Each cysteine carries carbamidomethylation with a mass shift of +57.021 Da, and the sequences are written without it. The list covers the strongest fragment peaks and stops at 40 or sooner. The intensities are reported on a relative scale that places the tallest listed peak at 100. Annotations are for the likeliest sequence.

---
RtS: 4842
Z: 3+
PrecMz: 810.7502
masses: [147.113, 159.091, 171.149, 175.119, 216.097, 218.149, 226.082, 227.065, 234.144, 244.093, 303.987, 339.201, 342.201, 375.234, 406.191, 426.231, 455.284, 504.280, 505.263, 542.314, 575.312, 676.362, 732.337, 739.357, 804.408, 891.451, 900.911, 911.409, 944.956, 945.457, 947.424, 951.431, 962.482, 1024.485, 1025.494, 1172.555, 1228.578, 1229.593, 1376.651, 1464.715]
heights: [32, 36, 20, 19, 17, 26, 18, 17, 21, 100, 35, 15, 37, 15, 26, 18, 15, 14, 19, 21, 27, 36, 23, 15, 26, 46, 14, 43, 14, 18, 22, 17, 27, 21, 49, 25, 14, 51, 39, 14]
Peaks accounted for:
y1	175.119
y3	375.234
y4	504.280
y5	575.312
y6	676.362
y7	804.408
y8	891.451
y9	962.482
y18^2	944.956
b3	342.201
b4	455.284
b5	542.314
y9-NH3	945.457
internal PQL	339.201
internal ISPQ	426.231
Assignment: LDIISPQLSPESSTASQTAESLR (99%)
Calculated mass: 2429.2286 Da; Intensity explained: 33%; Organism: Bos taurus; Precursor neutral mass: 2429.229 Da
Further peaks fit a co-eluting peptide: DQFGFINYEVGDSK, 2+, precursor 809.87. Ions: y1 147.113, y2 234.144, b2 244.093, y4 406.191, y5 505.263, y8 911.409, y9 1024.485, y11 1228.578

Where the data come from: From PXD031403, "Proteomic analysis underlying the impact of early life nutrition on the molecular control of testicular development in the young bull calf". This one is from Bos taurus. Sample conditions: material: testes parenchyma. Digested with trypsin. The spectra come from Q Exactive, and fragmentation was by HCD.